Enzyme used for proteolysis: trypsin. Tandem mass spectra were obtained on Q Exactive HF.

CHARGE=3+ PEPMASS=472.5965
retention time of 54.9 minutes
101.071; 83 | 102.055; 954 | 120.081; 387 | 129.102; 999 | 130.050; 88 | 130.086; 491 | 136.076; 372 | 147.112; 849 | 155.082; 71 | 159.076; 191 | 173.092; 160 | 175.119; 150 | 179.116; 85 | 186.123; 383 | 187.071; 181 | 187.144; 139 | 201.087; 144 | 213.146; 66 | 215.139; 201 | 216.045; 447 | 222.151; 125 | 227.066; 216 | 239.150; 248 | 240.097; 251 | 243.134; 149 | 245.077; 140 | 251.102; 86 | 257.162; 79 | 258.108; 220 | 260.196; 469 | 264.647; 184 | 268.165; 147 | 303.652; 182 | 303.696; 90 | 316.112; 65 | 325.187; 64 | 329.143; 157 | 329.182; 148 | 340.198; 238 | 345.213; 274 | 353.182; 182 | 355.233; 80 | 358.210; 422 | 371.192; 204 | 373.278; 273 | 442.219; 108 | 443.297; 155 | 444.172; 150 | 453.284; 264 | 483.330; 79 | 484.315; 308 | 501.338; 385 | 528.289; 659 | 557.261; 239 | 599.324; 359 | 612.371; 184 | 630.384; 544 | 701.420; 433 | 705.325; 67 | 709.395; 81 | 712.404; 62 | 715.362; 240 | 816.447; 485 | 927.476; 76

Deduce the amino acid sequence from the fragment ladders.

A neutral mass of 1414.768 Da follows from the precursor at m/z 472.5965 with charge 3+.

With water plus a proton (19.018) as the starting point, the y ladder from the C-terminus reads:
y1 147.112: +128.094 = K
y2 260.196: +113.084 = L/I
y3 373.278: +113.082 = L/I
y4 501.338: +128.060 = Q
y5 630.384: +129.046 = E
y6 701.420: +71.036 = A
y7 816.447: +115.027 = D
Last y ion to whole peptide (MH+): 599.33 = a gap, left open

The b ions, taken from the N-terminus, build up from a proton (1.007):
b2 186.123: +185.116 = a gap (could be G + K, in either order)
b3 257.162: +71.039 = A
b4 358.210: +101.048 = T
b(n) 715.362: +357.152 = a gap, left open

Joining the ladders at b 358.210 and y 816.447: 242.13 = a gap (could be E + L/I, or K + N, in either order)

Together the steps give <185.116>AT<242.13>DAEQLLK, with each open stretch written as its mass. L = Leu or Ile.

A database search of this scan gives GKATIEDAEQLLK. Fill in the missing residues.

Gap 185.116 -> GK (185.116)
Gap 242.13 -> IE (242.127)
Whole peptide: calculated 1414.767 Da, measured 1414.768.

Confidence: confident, 99%
Annotated peaks:
  101.07 imm Q
  102.06 imm E
  120.08 b3-H2O++
  129.10 y1-H2O
  130.09 y1-NH3
  147.11 y1
  155.08 internal AT-H2O
  159.08 internal DA-CO
  173.09 internal AT
  186.12 b2
  187.07 internal DA
  187.14 y3++
  201.09 internal AE
  215.14 internal TI
  227.07 internal ED-H2O
  239.15 b3-H2O
  240.10 internal EQ-H2O
  243.13 internal IE
  245.08 internal ED
  257.16 b3
  258.11 internal EQ
  260.20 y2
  316.11 internal EDA
  329.14 internal AEQ
  340.20 b4-H2O
  353.18 internal EQL-H2O
  355.23 internal QLL
  358.21 b4
  371.19 internal EQL
  373.28 y3
  444.17 internal DAEQ
  453.28 b5-H2O
  483.33 y4-H2O
  484.32 y4-NH3
  501.34 y4
  612.37 y5-H2O
  630.38 y5
  701.42 y6
  715.36 b7
  816.45 y7
  927.48 y8-H2O